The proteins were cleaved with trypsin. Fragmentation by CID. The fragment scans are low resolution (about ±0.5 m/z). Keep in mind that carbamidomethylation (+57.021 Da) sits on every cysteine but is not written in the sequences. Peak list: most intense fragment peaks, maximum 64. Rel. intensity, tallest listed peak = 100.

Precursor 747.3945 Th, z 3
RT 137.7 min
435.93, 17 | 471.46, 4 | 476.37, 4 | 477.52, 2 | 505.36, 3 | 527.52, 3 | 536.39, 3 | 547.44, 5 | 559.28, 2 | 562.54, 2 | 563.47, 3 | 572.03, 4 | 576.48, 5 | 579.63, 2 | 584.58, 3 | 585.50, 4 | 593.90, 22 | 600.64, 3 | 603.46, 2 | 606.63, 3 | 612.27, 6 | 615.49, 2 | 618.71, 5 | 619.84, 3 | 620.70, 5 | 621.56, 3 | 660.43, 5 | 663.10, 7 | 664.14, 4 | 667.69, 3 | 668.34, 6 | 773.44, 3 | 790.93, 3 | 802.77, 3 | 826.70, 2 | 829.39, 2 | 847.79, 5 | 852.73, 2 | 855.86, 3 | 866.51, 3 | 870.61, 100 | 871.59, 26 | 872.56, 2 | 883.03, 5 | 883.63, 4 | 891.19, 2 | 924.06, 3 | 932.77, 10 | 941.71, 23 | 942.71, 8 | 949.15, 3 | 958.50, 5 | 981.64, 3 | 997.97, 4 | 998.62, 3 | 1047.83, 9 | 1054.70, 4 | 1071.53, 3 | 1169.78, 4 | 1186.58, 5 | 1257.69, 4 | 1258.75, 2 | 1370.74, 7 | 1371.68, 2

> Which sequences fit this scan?
VDHNSEFELDLAPLLAVMVK 0.99

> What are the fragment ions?
y8 2+	435.93
y4	476.37
y5	547.44
b10 2+	593.90
y6	660.43
b7	829.39
y8	870.61
y8 iso1	871.59
b16 2+	883.03
b17 2+	932.77
y9	941.71
y9 iso1	942.71
b8	958.50
b19 2+	1047.83
y10	1054.70
b9	1071.53
y11	1169.78
b10	1186.58
b12	1370.74
b12 iso1	1371.68

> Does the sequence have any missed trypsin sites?
There are none.